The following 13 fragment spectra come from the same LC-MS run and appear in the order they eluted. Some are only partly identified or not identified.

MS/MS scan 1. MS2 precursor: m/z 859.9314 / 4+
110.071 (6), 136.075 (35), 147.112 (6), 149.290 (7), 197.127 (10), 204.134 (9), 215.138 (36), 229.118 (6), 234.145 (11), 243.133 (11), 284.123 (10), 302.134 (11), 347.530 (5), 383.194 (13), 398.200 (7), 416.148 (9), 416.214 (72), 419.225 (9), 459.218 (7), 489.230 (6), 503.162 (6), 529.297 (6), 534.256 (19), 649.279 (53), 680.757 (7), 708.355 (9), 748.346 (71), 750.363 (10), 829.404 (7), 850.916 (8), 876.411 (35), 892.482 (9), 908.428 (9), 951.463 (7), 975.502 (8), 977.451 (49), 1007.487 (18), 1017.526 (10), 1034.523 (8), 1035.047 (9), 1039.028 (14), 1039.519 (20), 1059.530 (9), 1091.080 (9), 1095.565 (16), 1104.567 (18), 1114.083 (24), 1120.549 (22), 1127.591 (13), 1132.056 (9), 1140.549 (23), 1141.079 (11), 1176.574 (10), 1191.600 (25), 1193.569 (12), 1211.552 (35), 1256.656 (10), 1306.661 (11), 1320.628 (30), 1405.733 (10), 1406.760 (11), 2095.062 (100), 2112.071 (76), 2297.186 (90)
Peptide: EIIDVDHSK[Acetyl]NLVIQHNNTIAYTQVDDNASK 0.85
Monoisotopic mass: 3435.6906 Da; Precursor mass error: +1.7 ppm; Share of listed intensity explained: 52%
Fragment matches: y1 147.11, y2 234.15, y4 419.23, y5 534.26, y6 649.28, y7 748.35, y8 876.41, y9 977.45, y9++ 489.23, y11 1211.55, b2 243.13, b10 1193.57, b11 1306.66, b12 1405.73, b20 2297.19, y18-H2O++ 1007.49, b18-H2O 2095.06, b19-H2O++ 1104.57, a2 215.14, int ID 229.12, immonium H 110.07, immonium Y 136.08

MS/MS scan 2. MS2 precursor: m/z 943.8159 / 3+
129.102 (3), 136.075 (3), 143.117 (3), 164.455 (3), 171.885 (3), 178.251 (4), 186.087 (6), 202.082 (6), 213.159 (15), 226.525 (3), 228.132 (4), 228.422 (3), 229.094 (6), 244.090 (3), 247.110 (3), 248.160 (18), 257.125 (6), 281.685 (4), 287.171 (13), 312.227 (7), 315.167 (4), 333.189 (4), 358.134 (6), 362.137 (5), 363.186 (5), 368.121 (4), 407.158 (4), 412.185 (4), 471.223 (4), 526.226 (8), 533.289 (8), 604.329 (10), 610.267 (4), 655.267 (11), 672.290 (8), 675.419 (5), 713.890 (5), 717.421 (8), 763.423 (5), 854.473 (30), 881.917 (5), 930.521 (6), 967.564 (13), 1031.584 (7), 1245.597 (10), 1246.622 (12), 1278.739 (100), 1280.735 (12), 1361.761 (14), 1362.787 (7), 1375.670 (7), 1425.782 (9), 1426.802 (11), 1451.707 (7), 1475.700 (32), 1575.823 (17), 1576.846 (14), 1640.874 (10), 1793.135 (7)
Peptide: SGGINNEYAGQVDVM[Oxidation]PTILHLAGIDTK 0.90
Monoisotopic mass: 2828.4015 Da; Precursor mass error: +8.6 ppm; Share of listed intensity explained: 56%
Fragment matches: y2 248.16, y3 363.19, y5 533.29, y6 604.33, y7 717.42, y8 854.47, y9 967.56, y12 1278.74, y13 1425.78, b3 202.08, b4 315.17, b7 672.29, y1-H2O 129.10, b5-NH3 412.19, b6-NH3 526.23, b7-NH3 655.27, a4 287.17, int GQ 186.09, int IN 228.13, int NN 229.09, int VM[Oxidation] 247.11, int AGQ 257.13, int NNE 358.13, int DVM[Oxidation] 362.14, int NEY 407.16, int INNE 471.22, int PTILHL 675.42, immonium Y 136.08

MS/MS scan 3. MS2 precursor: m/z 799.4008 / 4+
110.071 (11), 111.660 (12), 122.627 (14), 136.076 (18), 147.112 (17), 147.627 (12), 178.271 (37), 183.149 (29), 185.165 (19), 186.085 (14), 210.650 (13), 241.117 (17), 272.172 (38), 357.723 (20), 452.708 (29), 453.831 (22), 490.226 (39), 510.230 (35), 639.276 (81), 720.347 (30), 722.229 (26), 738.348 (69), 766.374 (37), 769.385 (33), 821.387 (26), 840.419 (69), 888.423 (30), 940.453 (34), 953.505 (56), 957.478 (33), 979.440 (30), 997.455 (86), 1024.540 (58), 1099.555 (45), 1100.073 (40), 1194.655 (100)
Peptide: HTDGVEVTTGPLGQGFSMSVGLALAEDHLAGK 0.85
Monoisotopic mass: 3193.5714 Da; Precursor mass error: +0.8 ppm; Share of listed intensity explained: 64%
Fragment matches: y1 147.11, y7 769.39, y8 840.42, y9 953.51, y10 1024.54, y12 1194.66, y22++ 1099.56, b5 510.23, b6 639.28, b7 738.35, b9 940.45, b10 997.46, y19-NH3++ 957.48, b8-H2O 821.39, b10-H2O 979.44, b10-H2O++ 490.23, immonium H 110.07

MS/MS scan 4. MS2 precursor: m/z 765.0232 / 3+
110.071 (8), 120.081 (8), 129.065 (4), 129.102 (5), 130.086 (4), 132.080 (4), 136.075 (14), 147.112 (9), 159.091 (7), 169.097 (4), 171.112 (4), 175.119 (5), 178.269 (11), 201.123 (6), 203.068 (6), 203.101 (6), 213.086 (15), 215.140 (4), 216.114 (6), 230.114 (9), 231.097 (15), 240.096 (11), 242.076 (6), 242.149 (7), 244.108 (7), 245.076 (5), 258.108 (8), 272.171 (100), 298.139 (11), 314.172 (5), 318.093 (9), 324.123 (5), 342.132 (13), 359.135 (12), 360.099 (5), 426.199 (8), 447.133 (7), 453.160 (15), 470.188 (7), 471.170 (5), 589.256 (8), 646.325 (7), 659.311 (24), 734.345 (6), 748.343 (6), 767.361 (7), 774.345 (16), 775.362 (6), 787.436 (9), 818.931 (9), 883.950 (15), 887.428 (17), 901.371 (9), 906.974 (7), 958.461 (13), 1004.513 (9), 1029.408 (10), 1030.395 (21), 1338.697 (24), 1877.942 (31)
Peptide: GWDAFGLPAEQYALDTGNDPR 0.90
Monoisotopic mass: 2292.0447 Da; Precursor mass error: +1.3 ppm; Share of listed intensity explained: 38%
Fragment matches: y1 175.12, y2 272.17, y6 659.31, y7 774.35, y8 887.43, y9 958.46, b2 244.11, b3 359.14, a2 216.11, int PAE 298.14, int PAEQ 426.20, immonium F 120.08, immonium Y 136.08, immonium W 159.09

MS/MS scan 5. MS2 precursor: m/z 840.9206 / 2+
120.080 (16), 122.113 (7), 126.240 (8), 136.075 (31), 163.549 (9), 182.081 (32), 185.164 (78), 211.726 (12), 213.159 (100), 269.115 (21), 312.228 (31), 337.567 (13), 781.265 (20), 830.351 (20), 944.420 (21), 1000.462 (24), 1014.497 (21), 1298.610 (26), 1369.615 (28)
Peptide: VLVAMDEFHGIISSY 0.80
Fragment matches: y1 182.08, y2 269.12, y12 1369.62, b2 213.16, b3 312.23, a2 185.16, immonium F 120.08, immonium Y 136.08

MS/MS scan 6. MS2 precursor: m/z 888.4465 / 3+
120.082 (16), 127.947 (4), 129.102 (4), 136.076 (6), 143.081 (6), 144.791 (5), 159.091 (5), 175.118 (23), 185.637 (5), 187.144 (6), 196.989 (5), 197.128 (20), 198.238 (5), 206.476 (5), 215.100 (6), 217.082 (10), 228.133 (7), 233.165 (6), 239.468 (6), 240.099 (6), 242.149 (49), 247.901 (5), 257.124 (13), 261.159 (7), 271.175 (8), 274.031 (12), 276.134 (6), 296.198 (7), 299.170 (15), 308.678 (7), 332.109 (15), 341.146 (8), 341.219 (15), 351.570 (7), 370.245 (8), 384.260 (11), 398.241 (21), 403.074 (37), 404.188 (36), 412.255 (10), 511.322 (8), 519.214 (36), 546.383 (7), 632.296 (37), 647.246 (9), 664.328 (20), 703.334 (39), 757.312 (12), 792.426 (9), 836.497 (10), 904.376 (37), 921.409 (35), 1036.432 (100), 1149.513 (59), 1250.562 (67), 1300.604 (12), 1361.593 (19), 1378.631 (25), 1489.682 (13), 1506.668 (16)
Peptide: NLGLIIIDEEHESTYKQEDYPR at M+1 0.30; LIEYQNYKEYTAILNDMKEER 0.10
The evidence is split between these peptides.
Fragment matches for the leading candidate: y1 175.12, y6++ 404.19, b2 228.13, b4 398.24, b5 511.32, a4 370.25, immonium Y 136.08

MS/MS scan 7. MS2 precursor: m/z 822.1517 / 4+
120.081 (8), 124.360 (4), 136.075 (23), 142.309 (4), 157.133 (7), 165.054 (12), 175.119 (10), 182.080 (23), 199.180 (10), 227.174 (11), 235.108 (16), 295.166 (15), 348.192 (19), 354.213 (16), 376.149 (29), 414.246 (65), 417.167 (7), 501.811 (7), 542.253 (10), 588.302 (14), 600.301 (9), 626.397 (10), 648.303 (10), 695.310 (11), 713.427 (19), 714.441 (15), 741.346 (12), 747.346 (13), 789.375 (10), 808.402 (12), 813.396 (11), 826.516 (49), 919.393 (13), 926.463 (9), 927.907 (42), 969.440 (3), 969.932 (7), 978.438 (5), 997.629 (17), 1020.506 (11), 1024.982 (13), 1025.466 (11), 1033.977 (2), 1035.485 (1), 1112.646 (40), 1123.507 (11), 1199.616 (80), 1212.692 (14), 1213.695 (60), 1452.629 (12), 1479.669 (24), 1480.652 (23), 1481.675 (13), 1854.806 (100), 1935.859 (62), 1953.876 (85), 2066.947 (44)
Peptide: LGSTADASEFENKEPYDVLIVGGGPASGSAAIY 0.60
Fragment matches: y1 182.08, y2 295.17, b14 1479.67, b17 1854.81, b17++ 927.91, b18 1953.88, b19 2066.95, b19++ 1033.98, y3-H2O 348.19, b17-NH3++ 919.39, b18-H2O 1935.86, b19-H2O++ 1024.98, b19-NH3++ 1025.47, int PYD 376.15, int PYDVL 588.30, immonium F 120.08, immonium Y 136.08

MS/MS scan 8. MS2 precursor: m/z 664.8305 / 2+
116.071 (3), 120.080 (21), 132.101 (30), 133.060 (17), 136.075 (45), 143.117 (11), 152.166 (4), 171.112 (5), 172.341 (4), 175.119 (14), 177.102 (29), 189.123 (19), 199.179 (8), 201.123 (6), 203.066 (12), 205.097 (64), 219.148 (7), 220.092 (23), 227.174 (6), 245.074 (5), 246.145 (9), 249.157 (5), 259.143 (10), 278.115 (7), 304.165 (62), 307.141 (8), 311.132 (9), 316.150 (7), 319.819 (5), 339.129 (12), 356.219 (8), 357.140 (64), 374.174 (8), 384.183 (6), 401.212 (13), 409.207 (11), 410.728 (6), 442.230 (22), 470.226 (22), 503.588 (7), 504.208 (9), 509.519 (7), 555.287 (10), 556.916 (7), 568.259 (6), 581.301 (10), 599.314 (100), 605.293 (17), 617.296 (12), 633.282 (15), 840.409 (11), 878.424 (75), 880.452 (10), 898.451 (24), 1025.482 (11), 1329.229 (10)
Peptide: GFVFPGSDIYGGL 0.99
Monoisotopic mass: 1327.6449 Da; Precursor mass error: +1.2 ppm; Share of listed intensity explained: 51%
Fragment matches: y1 132.10, y2 189.12, y3 246.15, y4 409.21, y9 878.42, y10 1025.48, b2 205.10, b3 304.17, y2-H2O 171.11, a2 177.10, int YGG 278.12, int SDI 316.15, int PGSD 357.14, int PGSDI 470.23, int PGSDIY 633.28, immonium F 120.08, immonium Y 136.08

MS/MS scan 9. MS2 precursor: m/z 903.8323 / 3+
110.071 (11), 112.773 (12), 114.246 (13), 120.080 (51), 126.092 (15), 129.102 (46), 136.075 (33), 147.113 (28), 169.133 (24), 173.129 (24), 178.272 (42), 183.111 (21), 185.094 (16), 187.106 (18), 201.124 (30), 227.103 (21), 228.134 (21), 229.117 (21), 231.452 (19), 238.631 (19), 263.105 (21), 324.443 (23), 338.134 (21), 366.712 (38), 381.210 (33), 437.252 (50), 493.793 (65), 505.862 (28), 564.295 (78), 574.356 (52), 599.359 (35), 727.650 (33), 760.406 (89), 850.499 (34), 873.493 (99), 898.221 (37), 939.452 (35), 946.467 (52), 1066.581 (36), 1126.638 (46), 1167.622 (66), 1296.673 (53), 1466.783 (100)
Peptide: HK[Acetyl]AGQPVLLGTVAVETSEYISNLLK 0.25; [Acetyl]-HKAGQPVLLGTVAVETSEYISNLLK 0.10
Same sequence; the site is what is uncertain.
Fragment matches for the leading candidate: y1 147.11, y5 574.36, y7 850.50, y9 1066.58, y10 1167.62, y11 1296.67, y13 1466.78, b5 564.30, b7 760.41, b8 873.49, b8++ 437.25, b9++ 493.79, y1-H2O 129.10, b11-H2O 1126.64, int TV-CO 173.13, int TV-H2O 183.11, int TV 201.12, int NL 228.13, int VE 229.12, immonium H 110.07, immonium K(ac)-NH3 126.09, immonium Y 136.08

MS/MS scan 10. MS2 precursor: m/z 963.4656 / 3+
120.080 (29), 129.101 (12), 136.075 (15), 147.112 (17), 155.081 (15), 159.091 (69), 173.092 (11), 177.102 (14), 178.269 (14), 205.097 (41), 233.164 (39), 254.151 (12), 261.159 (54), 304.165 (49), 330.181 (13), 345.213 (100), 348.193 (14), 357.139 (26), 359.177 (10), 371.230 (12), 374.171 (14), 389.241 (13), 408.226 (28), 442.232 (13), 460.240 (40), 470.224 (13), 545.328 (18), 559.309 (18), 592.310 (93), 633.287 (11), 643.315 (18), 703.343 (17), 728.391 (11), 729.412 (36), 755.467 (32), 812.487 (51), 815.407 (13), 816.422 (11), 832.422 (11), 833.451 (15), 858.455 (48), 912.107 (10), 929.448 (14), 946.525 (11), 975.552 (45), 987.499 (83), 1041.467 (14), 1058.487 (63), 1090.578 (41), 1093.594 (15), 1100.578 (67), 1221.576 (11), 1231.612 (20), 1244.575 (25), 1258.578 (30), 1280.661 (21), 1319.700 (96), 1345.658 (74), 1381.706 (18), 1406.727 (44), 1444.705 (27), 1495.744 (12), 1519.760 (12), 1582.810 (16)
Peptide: AEPGVGFNAATNEWVNMLEEGIVDPTK 0.90
Monoisotopic mass: 2887.3698 Da; Precursor mass error: +1.8 ppm; Share of listed intensity explained: 40%
Fragment matches: y1 147.11, y3 345.21, y4 460.24, y5 559.31, y7 729.41, y8 858.46, y9 987.50, y10 1100.58, y11 1231.61, y12 1345.66, b13 1258.58, y1-H2O 129.10, y4-H2O 442.23, a2 173.09, int PGV 254.15, int VGF 304.17, int MLE 374.17, immonium F 120.08, immonium W 159.09

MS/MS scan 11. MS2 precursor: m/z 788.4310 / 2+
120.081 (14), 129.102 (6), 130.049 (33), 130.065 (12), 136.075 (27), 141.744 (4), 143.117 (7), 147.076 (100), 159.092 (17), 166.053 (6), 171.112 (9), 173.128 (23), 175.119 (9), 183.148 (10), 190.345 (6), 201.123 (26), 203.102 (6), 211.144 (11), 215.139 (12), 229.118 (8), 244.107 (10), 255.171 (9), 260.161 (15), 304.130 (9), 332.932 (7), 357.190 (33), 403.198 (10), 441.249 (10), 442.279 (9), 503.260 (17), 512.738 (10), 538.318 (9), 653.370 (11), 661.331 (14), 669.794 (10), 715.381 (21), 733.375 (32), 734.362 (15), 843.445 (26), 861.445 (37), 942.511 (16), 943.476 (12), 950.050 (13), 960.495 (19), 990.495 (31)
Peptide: TVYGVNVAGVLWGIQ 0.90
Monoisotopic mass: 1574.8457 Da; Precursor mass error: +1.1 ppm; Share of listed intensity explained: 53%
Fragment matches: y1 147.08, y2 260.16, y4 503.26, b2 201.12, b9 861.45, y1-NH3 130.05, b4-H2O 403.20, b7-H2O 715.38, b10-H2O 942.51, a2 173.13, int VA-CO 143.12, int VA 171.11, int WG 244.11, int LWG 357.19, immonium Y 136.08, immonium W 159.09

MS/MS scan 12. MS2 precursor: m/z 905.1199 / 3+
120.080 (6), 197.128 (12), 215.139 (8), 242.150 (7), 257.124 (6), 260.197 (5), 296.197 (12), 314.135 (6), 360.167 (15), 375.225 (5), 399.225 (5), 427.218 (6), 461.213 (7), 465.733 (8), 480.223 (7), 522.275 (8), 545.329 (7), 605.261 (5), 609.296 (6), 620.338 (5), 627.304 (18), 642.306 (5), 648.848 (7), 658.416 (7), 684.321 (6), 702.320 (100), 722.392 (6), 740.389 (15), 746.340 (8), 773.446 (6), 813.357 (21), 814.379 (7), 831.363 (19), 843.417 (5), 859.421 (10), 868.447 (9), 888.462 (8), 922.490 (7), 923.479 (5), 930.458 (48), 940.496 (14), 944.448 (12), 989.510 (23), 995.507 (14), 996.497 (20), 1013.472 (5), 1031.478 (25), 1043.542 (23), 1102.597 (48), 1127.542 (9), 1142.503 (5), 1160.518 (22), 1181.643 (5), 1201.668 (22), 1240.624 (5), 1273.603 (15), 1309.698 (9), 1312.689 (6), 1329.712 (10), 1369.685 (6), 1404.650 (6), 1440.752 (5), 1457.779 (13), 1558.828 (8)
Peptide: LTEPAMISSEN[Deamidated]PREIAHIAEIMMK at M+1 0.35; LTEPAMISSENPREIAHIAEIMMK at M+2 0.15
Either deamidation, or the instrument picked a heavier isotope.
Fragment matches for the leading candidate: y4 522.28, y9 1043.54, b2 215.14, b8 843.42, b9 930.46, y20-H2O++ 1127.54, y22-H2O++ 1240.62, b2-H2O 197.13

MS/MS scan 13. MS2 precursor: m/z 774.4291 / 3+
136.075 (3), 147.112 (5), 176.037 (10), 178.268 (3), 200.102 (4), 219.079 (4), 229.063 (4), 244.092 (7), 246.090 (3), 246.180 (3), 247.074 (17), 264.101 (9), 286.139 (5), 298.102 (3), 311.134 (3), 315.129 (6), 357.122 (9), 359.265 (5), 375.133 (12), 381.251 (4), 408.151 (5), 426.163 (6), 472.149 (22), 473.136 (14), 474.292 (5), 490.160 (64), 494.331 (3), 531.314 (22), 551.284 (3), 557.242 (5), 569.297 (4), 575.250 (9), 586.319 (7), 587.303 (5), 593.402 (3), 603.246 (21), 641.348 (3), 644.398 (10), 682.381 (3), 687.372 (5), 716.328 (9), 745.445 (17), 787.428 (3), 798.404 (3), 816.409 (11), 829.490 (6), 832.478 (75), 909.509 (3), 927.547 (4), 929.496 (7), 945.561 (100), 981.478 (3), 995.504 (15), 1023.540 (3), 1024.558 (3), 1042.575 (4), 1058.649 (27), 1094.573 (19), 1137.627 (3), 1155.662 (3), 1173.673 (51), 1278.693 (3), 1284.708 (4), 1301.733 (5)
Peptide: LPDVLNVDEVLALLETPDLNK at M+1 0.90
Monoisotopic mass: 2319.2573 Da; Share of listed intensity explained: 12%
Fragment matches: y1 147.11, y5 586.32, y6 687.37, y7 816.41, y8 929.50, y9 1042.58, b9 995.50, b10 1094.57, b12 1278.69, y5-NH3 569.30, y7-H2O 798.40, y9-H2O 1024.56

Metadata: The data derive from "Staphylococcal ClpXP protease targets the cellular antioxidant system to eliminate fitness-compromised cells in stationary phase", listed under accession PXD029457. Organism(s): Staphylococcus aureus. 100 µg protein reduced (DTT), alkylated (iodoacetamide), trypsin digested, C18 cleaned; 500 ng on 50 cm PepMap C18 nanoLC, 155 min gradient; Orbitrap Fusion Lumos DDA, HCD, MS1 120k, MS2 30k. For digestion, trypsin was used. Spectra were acquired on Orbitrap Fusion Lumos.